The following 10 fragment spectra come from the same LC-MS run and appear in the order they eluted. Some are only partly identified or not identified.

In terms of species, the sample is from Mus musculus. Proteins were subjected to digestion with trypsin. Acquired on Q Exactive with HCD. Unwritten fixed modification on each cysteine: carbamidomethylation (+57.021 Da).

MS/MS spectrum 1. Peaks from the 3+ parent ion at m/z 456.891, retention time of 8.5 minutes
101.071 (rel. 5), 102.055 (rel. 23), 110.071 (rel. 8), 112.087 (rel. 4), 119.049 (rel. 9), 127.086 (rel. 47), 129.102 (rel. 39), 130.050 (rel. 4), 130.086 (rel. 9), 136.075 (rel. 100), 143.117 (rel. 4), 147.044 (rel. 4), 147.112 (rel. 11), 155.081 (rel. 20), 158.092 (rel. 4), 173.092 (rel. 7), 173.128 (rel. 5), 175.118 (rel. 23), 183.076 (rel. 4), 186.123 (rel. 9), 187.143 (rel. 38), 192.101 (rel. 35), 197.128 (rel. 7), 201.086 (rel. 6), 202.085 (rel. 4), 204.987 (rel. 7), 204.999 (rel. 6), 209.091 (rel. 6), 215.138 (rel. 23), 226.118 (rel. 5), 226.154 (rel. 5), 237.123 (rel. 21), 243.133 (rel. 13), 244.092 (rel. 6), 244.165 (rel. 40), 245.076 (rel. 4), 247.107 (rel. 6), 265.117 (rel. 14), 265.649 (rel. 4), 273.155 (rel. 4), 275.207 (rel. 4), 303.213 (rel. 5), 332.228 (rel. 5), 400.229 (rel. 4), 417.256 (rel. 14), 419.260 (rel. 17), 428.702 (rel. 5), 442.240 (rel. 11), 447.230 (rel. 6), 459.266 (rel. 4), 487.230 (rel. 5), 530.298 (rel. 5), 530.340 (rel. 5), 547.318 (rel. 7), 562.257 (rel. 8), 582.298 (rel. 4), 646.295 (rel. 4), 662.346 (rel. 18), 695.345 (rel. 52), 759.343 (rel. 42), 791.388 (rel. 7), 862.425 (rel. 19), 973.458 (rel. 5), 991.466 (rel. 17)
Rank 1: YTIEAEN[Deamidated]QSGKK [95%]
Molecular formula: C58H93N15O23
Explained intensity: 39%
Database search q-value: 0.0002
Species: Mus musculus
Observed mass: 1367.651 Da
Peaks accounted for:
imm Y 136.075
y1-18 129.102
imm E 102.055
a2 237.123
y8 862.425
y6 662.346
y4 419.260
y9 991.466
b2 265.117
y1 147.112
y1-17 130.086
y5 547.318
y7 791.388
b2-18 247.107
imm Q 101.071
y3 332.228
y9-18 973.458
y9-18^2+ 487.230
int SGK 273.155
y5-17^2+ 265.649
y2 275.207

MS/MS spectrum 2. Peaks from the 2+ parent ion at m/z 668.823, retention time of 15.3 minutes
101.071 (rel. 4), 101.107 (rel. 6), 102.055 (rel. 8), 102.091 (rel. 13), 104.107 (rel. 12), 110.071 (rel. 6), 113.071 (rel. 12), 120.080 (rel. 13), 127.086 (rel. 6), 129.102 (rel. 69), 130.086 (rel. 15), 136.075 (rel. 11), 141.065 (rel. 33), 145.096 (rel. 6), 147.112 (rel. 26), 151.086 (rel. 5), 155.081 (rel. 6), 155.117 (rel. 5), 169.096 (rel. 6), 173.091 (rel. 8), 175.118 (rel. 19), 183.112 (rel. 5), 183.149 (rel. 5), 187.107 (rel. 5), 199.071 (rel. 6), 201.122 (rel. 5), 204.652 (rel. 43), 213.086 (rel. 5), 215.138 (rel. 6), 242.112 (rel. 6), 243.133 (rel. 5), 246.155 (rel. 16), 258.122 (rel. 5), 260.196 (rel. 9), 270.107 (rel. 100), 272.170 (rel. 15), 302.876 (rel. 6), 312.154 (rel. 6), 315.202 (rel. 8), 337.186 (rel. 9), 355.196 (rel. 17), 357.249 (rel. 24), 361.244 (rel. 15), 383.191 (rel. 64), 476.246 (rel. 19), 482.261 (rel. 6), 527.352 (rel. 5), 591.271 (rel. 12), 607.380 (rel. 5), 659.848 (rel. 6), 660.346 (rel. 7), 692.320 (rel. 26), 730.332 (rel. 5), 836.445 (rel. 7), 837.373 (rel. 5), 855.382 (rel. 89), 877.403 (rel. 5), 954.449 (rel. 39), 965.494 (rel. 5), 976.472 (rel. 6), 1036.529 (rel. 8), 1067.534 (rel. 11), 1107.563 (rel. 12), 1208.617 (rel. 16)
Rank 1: [Delta:H(2)C(2)]-GGELVYTDTEAR [90%]
Explained intensity: 52%
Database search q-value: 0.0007
Species: Mus musculus
Observed mass: 1335.631 Da
Peaks accounted for:
b3 270.107
y7 855.382
b4 383.191
y8 954.449
b2 141.065
y6 692.320
y1 175.118
y4 476.246
a4 355.196
y2 246.155
a2 113.071
y5 591.271
y9 1067.534
imm Y 136.075
imm E 102.055
a3 242.112
b5 482.261
int EL-28 215.138
y7-18 837.373
int EL 243.133

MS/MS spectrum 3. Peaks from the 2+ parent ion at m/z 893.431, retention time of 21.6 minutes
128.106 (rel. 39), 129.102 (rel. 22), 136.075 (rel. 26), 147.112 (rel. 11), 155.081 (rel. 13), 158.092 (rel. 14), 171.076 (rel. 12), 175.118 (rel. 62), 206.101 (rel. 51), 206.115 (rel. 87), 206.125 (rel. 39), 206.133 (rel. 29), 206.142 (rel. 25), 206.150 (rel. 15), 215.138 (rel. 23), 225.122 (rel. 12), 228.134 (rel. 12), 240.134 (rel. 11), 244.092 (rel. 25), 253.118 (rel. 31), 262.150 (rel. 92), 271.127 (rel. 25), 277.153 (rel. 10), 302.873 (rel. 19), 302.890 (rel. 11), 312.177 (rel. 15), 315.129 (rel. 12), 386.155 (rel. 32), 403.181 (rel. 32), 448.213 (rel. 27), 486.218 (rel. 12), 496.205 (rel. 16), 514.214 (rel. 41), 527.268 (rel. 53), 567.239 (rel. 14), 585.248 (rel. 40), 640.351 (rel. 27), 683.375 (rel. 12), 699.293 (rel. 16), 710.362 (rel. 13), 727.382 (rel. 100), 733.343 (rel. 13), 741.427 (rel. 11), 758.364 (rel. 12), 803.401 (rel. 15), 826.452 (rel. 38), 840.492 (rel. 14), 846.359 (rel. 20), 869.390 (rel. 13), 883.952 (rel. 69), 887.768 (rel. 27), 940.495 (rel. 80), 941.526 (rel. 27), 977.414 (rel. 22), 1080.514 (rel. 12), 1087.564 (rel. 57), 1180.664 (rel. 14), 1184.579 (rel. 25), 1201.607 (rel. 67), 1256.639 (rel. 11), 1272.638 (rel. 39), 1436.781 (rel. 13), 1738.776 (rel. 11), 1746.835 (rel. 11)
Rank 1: [Acetyl]-LDDQANFNVSLTNHR [85%]
Molecular formula: C75H116N24O27
Explained intensity: 53%
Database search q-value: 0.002
Species: Mus musculus
Observed mass: 1784.847 Da
Peaks accounted for:
y6 727.382
y8 940.495
y10 1201.607
y1 175.118
y9 1087.564
y4 527.268
b4 514.214
b5 585.248
y11 1272.638
a1 128.106
y7 826.452
b3 386.155
b2-18 253.118
y5 640.351
int DQ 244.092
b2 271.127
y10-17 1184.579
int LT 215.138
b7 846.359
b6 699.293
b4-18 496.205
y2 312.177
b5-18 567.239
y1-17 158.092
y6-17 710.362
a4 486.218
int DQA 315.129
y13^2+ 758.364

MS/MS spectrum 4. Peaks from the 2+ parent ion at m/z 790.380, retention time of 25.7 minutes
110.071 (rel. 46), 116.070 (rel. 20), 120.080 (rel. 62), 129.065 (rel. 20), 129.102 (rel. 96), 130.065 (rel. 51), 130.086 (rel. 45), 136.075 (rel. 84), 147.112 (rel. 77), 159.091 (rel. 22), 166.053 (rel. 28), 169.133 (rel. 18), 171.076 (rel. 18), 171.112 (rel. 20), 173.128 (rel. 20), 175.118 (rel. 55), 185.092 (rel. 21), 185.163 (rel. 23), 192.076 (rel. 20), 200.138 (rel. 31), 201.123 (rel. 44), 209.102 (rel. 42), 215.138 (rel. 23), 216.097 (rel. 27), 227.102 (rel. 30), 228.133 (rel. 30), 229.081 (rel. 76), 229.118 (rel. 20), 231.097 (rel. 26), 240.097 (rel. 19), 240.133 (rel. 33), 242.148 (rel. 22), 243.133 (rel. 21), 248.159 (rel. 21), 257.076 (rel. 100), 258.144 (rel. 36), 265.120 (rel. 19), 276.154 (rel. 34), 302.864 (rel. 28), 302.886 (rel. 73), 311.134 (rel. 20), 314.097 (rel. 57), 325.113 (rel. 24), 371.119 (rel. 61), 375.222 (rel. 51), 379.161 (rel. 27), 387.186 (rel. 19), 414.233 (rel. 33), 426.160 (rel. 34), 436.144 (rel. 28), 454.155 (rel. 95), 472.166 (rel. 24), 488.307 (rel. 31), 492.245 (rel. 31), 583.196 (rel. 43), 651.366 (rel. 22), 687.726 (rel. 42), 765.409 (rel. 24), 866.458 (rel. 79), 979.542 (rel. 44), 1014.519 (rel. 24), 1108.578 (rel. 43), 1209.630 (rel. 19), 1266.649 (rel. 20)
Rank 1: [Delta:H(2)C(2)]-DDGGTEITNYIVEK [90%]
Explained intensity: 58%
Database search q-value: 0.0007
Species: Mus musculus
Observed mass: 1578.745 Da
Peaks accounted for:
b2 257.076
y1-18 129.102
b5-18 454.155
imm Y 136.075
y7 866.458
y1 147.112
a2 229.081
b4 371.119
b3 314.097
y3 375.222
y1-17 130.086
y8 979.542
int VE-28 201.123
b6-18 583.196
y9 1108.578
y2-18 258.144
y2 276.154
y4 488.307
int ITNY 492.245
int TN 216.097
int TNY 379.161
int TE 231.097
y6 765.409
b5 472.166
int IT 215.138
y5 651.366
int EI 243.133
y11 1266.649
int VE 229.118
y10 1209.630

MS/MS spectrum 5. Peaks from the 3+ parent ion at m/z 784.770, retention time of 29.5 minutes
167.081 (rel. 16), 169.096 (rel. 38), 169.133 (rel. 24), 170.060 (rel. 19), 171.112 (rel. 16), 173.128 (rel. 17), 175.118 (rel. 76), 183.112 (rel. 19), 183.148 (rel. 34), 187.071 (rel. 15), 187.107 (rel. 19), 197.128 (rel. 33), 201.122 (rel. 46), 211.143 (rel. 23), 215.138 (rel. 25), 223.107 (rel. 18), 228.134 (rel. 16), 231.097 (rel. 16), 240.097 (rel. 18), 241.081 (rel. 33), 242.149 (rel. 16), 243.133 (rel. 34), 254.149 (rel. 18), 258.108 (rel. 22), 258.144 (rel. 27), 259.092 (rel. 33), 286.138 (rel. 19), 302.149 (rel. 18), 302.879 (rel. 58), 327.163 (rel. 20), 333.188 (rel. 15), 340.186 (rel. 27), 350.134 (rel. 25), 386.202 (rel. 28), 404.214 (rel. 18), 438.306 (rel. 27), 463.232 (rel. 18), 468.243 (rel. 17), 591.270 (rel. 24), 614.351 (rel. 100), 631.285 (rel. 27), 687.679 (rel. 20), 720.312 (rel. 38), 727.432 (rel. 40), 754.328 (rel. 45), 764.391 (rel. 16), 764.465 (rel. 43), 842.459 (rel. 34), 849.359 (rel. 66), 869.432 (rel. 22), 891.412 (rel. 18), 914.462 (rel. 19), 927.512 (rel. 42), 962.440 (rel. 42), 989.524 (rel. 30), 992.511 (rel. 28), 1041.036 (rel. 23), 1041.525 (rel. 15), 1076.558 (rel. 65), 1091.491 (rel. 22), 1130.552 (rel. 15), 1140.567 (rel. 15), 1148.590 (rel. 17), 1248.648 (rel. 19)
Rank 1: KLPVPASAPLETASFDLPIEQK isolated at M+1 [90%]
Molecular formula: C108H175N25O33
Explained intensity: 30%
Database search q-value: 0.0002
Species: Mus musculus
Observed mass: 2351.288 Da (M+1 peak)
Peaks accounted for:
y5 614.351
y9 1076.558
b8 764.465
y6 727.432
y7 842.459
y8 989.524
y3-18 386.202
b4 438.306
y2-17 258.144
int PLE 340.186
int SFD 350.134
b4-17^2+ 211.143
int PASA 327.163
y11 1248.648
y3 404.214
int PIEQ 468.243

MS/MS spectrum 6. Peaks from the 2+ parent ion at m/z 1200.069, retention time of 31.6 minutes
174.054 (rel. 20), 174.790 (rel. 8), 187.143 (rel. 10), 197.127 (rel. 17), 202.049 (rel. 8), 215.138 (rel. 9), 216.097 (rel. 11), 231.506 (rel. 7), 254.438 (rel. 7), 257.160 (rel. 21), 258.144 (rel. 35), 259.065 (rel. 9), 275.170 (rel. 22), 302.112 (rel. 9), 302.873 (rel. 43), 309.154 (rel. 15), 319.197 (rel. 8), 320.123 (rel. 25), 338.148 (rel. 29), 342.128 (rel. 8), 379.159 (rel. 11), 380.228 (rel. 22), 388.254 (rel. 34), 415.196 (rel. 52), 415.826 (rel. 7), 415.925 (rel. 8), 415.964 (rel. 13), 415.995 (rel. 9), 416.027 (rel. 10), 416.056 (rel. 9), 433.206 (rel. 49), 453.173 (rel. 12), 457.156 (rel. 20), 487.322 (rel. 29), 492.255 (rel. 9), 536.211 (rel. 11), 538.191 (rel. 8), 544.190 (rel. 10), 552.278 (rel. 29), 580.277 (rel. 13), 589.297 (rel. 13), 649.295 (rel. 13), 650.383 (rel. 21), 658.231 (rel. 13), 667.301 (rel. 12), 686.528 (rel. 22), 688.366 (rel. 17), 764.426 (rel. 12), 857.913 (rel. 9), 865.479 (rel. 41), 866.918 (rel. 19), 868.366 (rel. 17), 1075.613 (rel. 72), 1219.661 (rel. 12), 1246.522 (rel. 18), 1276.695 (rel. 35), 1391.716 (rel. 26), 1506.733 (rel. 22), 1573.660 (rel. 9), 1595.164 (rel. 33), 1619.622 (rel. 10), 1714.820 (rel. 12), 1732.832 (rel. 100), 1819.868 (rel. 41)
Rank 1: LTW[Dioxidation]FSPEDDGGSPITNYVIQK [90%]
Molecular formula: C108H159N25O37
Explained intensity: 70%
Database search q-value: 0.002
Species: Mus musculus
Observed mass: 2398.123 Da
Peaks accounted for:
y16 1732.832
y9 1075.613
b3-18 415.196
b3 433.206
y17 1819.868
y7 865.479
y2-17 258.144
y12 1276.695
y3 388.254
a4 552.278
y4 487.322
y13 1391.716
int TW[Dioxidation] 320.123
y14 1506.733
y2 275.170
y2-18 257.160
y5 650.383
int PEDD 457.156
y16^2+ 866.918
int PITNYV 688.366
b2-18 197.127
b4 580.277
b5-18 649.295
int PITNY 589.297
y11 1219.661
int W[Dioxidation]FS 453.173
y6 764.426
y16-18 1714.820
b5 667.301
int TNY 379.159
int TN 216.097
a2 187.143
b2 215.138
int TW[Dioxidation]-18 302.112
y16-18^2+ 857.913
int PED 342.128

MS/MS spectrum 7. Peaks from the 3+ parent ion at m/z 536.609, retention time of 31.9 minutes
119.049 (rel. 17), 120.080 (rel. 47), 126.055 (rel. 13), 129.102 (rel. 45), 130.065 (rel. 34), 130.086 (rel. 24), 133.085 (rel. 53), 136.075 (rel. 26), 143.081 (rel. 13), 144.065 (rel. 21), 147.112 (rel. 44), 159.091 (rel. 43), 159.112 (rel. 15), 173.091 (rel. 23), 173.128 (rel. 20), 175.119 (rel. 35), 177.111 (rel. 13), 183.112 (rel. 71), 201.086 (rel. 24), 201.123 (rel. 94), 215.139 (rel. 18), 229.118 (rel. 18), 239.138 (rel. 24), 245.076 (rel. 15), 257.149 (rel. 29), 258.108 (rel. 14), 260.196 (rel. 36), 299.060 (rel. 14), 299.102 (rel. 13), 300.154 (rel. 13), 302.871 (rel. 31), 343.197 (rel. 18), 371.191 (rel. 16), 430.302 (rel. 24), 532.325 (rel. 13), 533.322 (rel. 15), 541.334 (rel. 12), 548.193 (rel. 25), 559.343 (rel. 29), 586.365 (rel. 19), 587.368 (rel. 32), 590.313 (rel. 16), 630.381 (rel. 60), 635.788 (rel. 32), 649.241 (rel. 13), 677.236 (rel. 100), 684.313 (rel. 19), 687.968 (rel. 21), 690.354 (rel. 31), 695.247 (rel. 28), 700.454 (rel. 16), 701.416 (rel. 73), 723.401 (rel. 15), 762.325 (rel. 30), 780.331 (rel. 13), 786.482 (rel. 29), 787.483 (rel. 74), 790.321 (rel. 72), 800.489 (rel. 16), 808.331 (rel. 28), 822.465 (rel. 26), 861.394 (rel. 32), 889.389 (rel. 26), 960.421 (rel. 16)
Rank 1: EVAEDELVAAEGLLK, carrying a sodium ion in place of a proton (+21.982 Da) at an undetermined site [90%]
Species: Mus musculus
Observed mass: 1606.805 Da
Peaks accounted for:
b6-18 677.236
a2 201.123
y7 701.416
b7-18 790.321
y6 630.381
y1-18 129.102
y1 147.112
y2 260.196
y13^2+ 690.354
y5 559.343
b6 695.247
b7 808.331
b8-18 889.389
b5-18 548.193
y1-17 130.086
y4 430.302
int AE 201.086
int AE-28 173.091
b2 229.118
y11^2+ 590.313
y8 800.489
int VAAE 371.191
b9-18 960.421
int AEG 258.108
b3 300.154
int AA 143.081
a7 780.331
y5-18 541.334

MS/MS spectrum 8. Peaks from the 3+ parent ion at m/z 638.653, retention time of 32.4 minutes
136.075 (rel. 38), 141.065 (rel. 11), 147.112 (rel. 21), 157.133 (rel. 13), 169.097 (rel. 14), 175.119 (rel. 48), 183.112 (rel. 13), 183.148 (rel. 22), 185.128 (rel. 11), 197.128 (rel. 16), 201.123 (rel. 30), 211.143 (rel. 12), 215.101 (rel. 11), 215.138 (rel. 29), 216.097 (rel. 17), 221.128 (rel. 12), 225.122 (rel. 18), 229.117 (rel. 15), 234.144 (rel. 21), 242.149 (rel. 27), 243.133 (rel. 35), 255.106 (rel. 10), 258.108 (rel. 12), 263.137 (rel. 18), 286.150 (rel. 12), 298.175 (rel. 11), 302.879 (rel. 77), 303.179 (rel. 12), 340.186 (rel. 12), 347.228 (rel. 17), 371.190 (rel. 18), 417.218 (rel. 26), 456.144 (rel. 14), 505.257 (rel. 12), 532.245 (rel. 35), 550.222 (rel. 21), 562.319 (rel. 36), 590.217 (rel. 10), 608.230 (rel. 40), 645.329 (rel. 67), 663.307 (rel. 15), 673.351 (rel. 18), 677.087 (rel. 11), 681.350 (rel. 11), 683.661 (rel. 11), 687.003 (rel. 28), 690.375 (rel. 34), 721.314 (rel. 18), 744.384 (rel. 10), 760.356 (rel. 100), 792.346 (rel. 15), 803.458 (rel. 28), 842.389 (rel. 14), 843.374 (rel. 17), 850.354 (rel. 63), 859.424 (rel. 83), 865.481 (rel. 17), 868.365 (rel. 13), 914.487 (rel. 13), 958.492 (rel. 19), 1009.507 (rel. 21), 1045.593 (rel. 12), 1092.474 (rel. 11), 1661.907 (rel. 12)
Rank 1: LQQ[Deamidated]ELDDLVVDLDNQR [75%] or LQ[Deamidated]QELDDLVVDLDNQR [25%]
Species: Mus musculus
Observed mass: 1912.937 Da
Peaks accounted for for the leading candidate:
y6 760.356
y7 859.424
y5 645.329
y1 175.119
y4 532.245
b2 242.149
y3 417.218
y8 958.492
b2-17 225.122
b3 371.190
b7 843.374
y2 303.179
y2-17 286.150

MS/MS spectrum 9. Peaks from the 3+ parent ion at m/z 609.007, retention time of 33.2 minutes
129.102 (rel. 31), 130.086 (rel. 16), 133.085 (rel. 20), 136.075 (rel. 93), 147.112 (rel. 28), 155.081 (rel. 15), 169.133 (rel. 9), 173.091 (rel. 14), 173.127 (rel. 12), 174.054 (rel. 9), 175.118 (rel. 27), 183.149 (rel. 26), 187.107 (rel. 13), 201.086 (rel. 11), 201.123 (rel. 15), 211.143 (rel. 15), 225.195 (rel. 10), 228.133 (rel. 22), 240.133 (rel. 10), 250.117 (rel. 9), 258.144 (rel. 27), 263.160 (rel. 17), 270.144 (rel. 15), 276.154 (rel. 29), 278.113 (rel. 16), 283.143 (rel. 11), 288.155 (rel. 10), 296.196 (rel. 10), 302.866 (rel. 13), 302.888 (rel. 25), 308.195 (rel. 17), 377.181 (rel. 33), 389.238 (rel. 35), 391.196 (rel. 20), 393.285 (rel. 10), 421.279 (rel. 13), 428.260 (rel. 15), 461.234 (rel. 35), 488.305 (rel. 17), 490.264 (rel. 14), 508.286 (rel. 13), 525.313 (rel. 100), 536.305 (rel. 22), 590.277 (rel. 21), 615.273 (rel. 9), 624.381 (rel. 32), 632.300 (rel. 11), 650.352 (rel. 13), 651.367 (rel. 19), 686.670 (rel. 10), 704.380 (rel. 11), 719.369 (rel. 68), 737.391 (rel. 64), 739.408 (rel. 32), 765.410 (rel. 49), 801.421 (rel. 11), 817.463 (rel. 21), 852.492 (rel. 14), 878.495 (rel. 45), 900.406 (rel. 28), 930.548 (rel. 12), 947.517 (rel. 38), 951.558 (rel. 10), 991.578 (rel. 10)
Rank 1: PPLIDGGSPIINYVIEK [99%]
Molecular formula: C85H137N19O25
Explained intensity: 51%
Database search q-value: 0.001
Species: Mus musculus
Observed mass: 1823.999 Da
Termini: one end was not made by the enzyme
Peaks accounted for:
imm Y 136.075
b8-18 719.369
y6 765.410
y7 878.495
b10 947.517
y3 389.238
int NYV 377.181
y1-18 129.102
y2 276.154
y1 147.112
y2-18 258.144
int PL-28 183.149
int IN 228.133
b5 536.305
int INY 391.196
y5 651.367
y4 488.305
b3 308.195
int NY 278.113
y1-17 130.086
int PL 211.143
int INYV 490.264
b4 421.279
b7 650.352
y8 991.578
a4 393.285
int NY-28 250.117

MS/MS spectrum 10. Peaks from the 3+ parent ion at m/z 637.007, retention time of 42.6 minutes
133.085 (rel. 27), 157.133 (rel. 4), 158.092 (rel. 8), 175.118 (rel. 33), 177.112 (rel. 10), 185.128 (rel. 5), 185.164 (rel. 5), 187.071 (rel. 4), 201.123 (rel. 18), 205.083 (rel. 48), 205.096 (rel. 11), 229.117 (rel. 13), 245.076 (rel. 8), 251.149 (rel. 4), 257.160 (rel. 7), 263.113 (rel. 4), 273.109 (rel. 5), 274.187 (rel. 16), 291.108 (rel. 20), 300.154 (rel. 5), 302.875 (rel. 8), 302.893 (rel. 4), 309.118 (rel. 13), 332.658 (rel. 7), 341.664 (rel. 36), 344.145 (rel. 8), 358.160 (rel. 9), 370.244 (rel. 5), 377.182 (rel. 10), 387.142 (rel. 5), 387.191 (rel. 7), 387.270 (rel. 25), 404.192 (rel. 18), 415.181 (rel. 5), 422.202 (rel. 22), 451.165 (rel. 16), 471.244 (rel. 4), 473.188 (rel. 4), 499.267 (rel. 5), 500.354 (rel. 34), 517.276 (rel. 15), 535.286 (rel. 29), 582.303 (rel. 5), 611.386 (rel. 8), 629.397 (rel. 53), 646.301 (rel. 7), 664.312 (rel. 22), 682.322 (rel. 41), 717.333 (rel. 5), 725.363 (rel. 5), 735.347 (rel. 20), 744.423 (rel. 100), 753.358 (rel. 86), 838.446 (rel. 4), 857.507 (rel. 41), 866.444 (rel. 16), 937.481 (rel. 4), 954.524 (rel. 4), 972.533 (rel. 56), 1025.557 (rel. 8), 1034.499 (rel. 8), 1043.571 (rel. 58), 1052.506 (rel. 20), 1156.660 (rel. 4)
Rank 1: [Acetyl]-EHLLM[Oxidation]ALADLDELLVR [80%]
Observed mass: 1907.999 Da
Peaks accounted for:
y6 744.423
b6 753.358
y9 1043.571
y8 972.533
y5 629.397
b5 682.322
y7 857.507
b5^2+ 341.664
y4 500.354
y1 175.118
b4 535.286
y3 387.270
b3 422.202
b5-18 664.312
b6-18 735.347
b2-18 291.108
b9 1052.506
int DL-28 201.123
b3-18 404.192
y2 274.187
b7 866.444
b4-18 517.276
b2 309.118
int DL 229.117
b6^2+ 377.182
int LDE 358.160
y5-18 611.386
int DE 245.076
y9-18 1025.557
b9-18 1034.499
y1-17 158.092
int DLD 344.145
b5-18^2+ 332.658
y2-17 257.160
int ADLD 415.181
y3-17 370.244
int AL 185.128
a6 725.363
int LAD 300.154
int AD 187.071
b8 937.481
y8-18 954.524
y10 1156.660
int LDEL 471.244
int DLDE 473.188
int AL-28 157.133
a7 838.446
int HL 251.149